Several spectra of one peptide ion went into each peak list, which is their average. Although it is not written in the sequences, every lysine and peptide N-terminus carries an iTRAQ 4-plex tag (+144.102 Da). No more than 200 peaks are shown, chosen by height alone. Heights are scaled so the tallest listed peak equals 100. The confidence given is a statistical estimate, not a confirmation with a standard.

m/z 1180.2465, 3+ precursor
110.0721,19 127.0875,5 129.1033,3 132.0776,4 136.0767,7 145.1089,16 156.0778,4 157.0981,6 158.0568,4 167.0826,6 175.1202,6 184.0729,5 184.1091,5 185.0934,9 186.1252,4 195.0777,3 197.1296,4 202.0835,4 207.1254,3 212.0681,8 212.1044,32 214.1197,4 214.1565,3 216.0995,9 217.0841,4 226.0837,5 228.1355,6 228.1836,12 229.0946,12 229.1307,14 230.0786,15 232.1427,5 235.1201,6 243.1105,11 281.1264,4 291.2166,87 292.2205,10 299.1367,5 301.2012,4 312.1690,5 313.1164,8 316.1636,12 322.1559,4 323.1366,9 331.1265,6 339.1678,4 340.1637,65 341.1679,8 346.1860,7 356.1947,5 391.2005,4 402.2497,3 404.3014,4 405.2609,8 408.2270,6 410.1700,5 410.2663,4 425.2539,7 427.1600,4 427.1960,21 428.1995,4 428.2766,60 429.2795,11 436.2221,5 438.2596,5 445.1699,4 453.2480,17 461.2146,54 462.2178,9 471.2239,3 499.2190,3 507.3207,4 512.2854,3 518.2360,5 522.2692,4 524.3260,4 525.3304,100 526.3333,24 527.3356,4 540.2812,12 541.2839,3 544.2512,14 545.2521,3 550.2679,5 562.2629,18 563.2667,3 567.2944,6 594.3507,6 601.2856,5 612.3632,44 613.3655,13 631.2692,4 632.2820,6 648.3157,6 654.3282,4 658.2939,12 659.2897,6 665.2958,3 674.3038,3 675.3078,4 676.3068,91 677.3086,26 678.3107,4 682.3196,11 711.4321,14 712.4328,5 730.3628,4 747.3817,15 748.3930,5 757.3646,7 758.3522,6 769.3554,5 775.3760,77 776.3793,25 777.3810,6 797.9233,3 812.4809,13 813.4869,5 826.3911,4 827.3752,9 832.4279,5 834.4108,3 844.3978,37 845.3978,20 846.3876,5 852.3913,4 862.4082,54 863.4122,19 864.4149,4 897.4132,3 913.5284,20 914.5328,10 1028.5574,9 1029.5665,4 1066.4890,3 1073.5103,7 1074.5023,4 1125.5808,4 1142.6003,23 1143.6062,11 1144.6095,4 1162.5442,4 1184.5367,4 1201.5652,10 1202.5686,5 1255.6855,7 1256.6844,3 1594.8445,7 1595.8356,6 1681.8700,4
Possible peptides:
* SNDTNVSPNQINDTNVSPNQINDTTVSPHK [99%]
PTMs: only the fixed ones
Elemental formula: C140[13C]6H236N44[15N]2O56
Calculated monoisotopic mass: 3537.7175 Da
Explained intensity: 83%
Backbone bonds with an ion: 21 of 29
Order not fixed by the main ion series: P8-N9, I11-V16, P18-Q20
Matched peaks: 110.0721 (Imm-H), 145.1089 (tag ion), 157.0981 (int SP-CO), 167.0826 (int SP-H2O), 184.1091 (int PN-CO), 185.0934 (int SP), 186.1252 (int NV-CO), 202.0835 (int ND-CO), 207.1254 (int PH-CO), 212.1044 (int PN), 214.1197 (int NV), 216.0995 (int TN), 217.0841 (int DT), 228.1355 (int IN), 230.0786 (int ND), 232.1427 (b(1)), 235.1201 (int PH), 243.1105 (int NQ), 281.1264 (int SPN-H2O), 291.2166 (y(1)), 292.2205 (y(1) 13C), 299.1367 (int SPN), 313.1164 (int NDT-H2O), 322.1559 (int SPH), 331.1265 (int NDT), 340.1637 (int PNQ), 341.1679 (int PNQ 13C), 346.1860 (b(2)), 356.1947 (int NQI), 410.2663 (y(2)-H2O), 427.1960 (int SPNQ), 428.1995 (int SPNQ 13C), 428.2766 (y(2)), 429.2795 (y(2) 13C), 445.1699 (int NDTN), 453.2480 (int PNQI), 461.2146 (b(3)), 462.2178 (b(3) 13C), 471.2239 (int QIND), 507.3207 (y(3)-H2O), 525.3304 (y(3)), 526.3333 (y(3) 13C), 527.3356 (y(3) 13C2), 544.2512 (b(4)-H2O), 545.2521 (b(4)-H2O 13C), 562.2629 (b(4)), 563.2667 (b(4) 13C), 567.2944 (int PNQIN), 594.3507 (y(4)-H2O), 612.3632 (y(4)), 613.3655 (y(4) 13C), 648.3157 (a(5)), 658.2939 (b(5)-H2O), 659.2897 (b(5)-H2O 13C), 676.3068 (b(5)), 677.3086 (b(5) 13C), 678.3107 (b(5) 13C2), 682.3196 (int PNQIND), 711.4321 (y(5)), 712.4328 (y(5) 13C), 747.3817 (a(6)), 748.3930 (a(6) 13C), 757.3646 (b(6)-H2O), 758.3522 (b(6)-NH3), 775.3760 (b(6)), 776.3793 (b(6) 13C), 777.3810 (b(6) 13C2), 797.9233 (y(13)++), 812.4809 (y(6)), 813.4869 (y(6) 13C), 832.4279 (y(14)-H2O++), 834.4108 (a(7)), 844.3978 (b(7)-H2O), 845.3978 (b(7)-H2O 13C), 846.3876 (b(7)-H2O 13C2), 862.4082 (b(7)), 863.4122 (b(7) 13C), 864.4149 (b(7) 13C2), 913.5284 (y(7)), 914.5328 (y(7) 13C), 1028.5574 (y(8)), 1029.5665 (y(8) 13C), 1073.5103 (b(9)), 1074.5023 (b(9) 13C), 1125.5808 (y(9)-NH3), 1142.6003 (y(9)), 1143.6062 (y(9) 13C), 1144.6095 (y(9) 13C2), 1184.5367 (b(10)-NH3), 1201.5652 (b(10)), 1202.5686 (b(10) 13C), 1255.6855 (y(10)), 1256.6844 (y(10) 13C), 1594.8445 (y(13)), 1595.8356 (y(13) 13C), 1681.8700 (y(14))

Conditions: Origin (species): Plasmodium falciparum. Peptide fragmentation: HCD.